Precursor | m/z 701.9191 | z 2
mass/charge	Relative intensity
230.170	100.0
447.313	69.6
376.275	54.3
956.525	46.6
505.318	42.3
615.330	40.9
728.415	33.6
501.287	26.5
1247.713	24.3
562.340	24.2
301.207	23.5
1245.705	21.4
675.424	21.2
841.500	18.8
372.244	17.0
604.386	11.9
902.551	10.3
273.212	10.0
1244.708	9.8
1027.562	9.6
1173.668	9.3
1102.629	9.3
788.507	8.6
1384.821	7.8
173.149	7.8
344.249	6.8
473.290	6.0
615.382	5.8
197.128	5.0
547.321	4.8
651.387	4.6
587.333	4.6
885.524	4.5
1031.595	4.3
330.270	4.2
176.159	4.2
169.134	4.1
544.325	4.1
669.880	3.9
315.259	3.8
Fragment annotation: y1 +K[+229.1629] = 376.28, y2 +A = 447.31, y3 +D = 562.34, y4 +I = 675.42, y5 +I = 788.51, y6 +N = 902.55, y7 +E = 1031.60, y8 +A = 1102.63, b1 +[+229.1629]-A = 301.21, b2 +A = 372.24, b3 +E = 501.29, b4 +N = 615.33, b5 +I = 728.42, b6 +I = 841.50, b7 +D = 956.53, b8 +A = 1027.56, y3-H2O = 544.33, y6-NH3 = 885.52, a1 = 273.21, a2 = 344.25, a3 = 473.29, a4 = 587.33, cleaved tag = 230.17
Rank 1: [+229.1629]-AAENIIDAK[+229.1629] (99%)
Chemical formula: C56[13C]8H109N13[15N]2O19; Error: +0.2 ppm; Explained intensity: 76%; Backbone bonds with an ion: 8 of 8; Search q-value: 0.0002; From protein: RNA polymerase I subunit E (POLR1E, A0A8P0SRY9); Residues: 275-283; Taxon: Canis lupus; Neutral mass: 1401.824 Da

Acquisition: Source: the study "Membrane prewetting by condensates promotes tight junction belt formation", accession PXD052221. The sample under study is from Canis lupus familiaris. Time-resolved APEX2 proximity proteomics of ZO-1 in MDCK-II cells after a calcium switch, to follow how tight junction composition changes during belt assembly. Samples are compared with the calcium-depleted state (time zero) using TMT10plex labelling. Experimental condition: strain: MDCK-II. Peptides were generated by digestion with trypsin. Data acquired on Orbitrap Fusion Lumos.